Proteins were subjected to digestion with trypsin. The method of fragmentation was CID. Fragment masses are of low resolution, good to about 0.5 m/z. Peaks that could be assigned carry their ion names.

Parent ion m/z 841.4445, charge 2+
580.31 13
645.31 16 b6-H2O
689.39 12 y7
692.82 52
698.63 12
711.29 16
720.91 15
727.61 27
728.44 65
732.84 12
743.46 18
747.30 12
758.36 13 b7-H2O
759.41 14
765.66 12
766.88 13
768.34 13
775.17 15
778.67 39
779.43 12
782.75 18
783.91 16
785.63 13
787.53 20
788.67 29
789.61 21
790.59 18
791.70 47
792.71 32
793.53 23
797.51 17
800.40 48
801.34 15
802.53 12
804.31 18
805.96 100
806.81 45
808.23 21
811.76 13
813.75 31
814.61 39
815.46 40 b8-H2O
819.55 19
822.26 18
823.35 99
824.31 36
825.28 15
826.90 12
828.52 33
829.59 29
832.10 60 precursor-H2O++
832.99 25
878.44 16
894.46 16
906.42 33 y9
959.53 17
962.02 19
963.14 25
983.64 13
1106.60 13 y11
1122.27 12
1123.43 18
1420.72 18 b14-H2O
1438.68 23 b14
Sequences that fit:
1. SYIVISIGC[+57.0215]GTSSLPK, 0.90
Modified residues: carbamidomethylation on C9; Chemical formula: C74H124N18O24S; Monoisotopic mass: 1680.8757 Da; Share of listed intensity explained: 14%; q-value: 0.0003; Precursor neutral mass: 1680.874 Da; Residues the ladder does not order: S1-I5, S6-I7, G8-C9, G10-L14, P15-K16